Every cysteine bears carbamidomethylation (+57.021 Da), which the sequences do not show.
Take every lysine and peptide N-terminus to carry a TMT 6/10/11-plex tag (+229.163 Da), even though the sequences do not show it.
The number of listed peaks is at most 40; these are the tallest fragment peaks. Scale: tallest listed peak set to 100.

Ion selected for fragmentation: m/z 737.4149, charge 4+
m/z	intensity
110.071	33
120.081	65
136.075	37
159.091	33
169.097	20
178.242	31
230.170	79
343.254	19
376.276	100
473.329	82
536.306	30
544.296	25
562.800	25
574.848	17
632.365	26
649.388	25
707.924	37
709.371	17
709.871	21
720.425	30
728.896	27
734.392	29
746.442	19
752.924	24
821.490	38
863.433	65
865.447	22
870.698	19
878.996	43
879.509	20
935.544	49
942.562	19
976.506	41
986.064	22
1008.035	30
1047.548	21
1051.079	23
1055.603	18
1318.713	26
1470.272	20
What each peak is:
376.276 → y1+ +K
536.306 → y2+ +C
649.388 → y3+ +L
720.425 → y4+ +A
707.924 → y10++
821.490 → y12++ +NL
878.996 → y13++ +D
935.544 → y14++ +L
986.064 → y15++ +T
343.254 → b1+ +L
734.392 → b4+ +FED
863.433 → b5+ +E
1008.035 → b15++
632.365 → y3-NH3+
120.081 → F immonium
230.170 → whole tag
Sequence: LFEDELTLDNLTRPQLVALCK, 0.99
Mods: only the fixed ones; Elemental formula: C126[13C]8H222N30[15N]2O39S; Theoretical neutral mass: 2945.6302 Da; Precursor mass error: +0.1 ppm; Backbone bonds with an ion: 13 of 20; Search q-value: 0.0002; Measured neutral mass: 2945.630 Da; Residues the ladder does not order: F2-D4, N10-L11, T12-Q15, L16-V17

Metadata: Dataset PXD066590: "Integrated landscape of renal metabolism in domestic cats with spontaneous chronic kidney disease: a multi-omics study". The sample is from Felis catus. Experimental condition: material: kidney medulla. Digestion of the proteins employed trypsin. Instrument: Orbitrap Fusion Lumos.